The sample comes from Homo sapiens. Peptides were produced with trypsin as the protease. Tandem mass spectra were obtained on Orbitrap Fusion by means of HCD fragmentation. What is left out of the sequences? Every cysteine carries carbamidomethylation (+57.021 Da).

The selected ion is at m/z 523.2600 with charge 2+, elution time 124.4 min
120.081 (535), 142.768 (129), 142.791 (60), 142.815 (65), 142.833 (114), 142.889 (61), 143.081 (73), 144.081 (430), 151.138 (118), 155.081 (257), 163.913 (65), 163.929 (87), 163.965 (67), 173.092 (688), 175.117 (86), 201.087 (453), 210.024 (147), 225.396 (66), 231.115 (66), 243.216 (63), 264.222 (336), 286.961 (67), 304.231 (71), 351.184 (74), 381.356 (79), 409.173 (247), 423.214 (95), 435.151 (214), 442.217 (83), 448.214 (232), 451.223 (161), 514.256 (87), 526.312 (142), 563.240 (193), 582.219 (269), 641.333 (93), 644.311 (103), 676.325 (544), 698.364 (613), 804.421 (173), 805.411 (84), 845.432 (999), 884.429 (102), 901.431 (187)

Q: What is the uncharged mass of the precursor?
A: 1044.505 Da, obtained as 2 × (m/z − 1.00728).

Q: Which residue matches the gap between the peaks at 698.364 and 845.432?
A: The gap equals 147.068 and corresponds to phenylalanine (F), which has a residue mass of 147.068.

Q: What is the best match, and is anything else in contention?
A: AEFGDFDIK(+4.03) [99%]

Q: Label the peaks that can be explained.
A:
y7	845.432
a2	173.092
y6	698.364
F immonium	120.081
b2	201.087
y2	264.222
internal-GDFD	435.151
y4	526.312
y1	151.138
parent-H2O²⁺	514.256

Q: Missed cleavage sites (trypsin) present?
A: None were missed.

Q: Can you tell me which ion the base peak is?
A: m/z 845.432 corresponds to y7, i.e. the last 7 residues (FGDFDIK), charge 1+.

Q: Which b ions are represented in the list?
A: b2.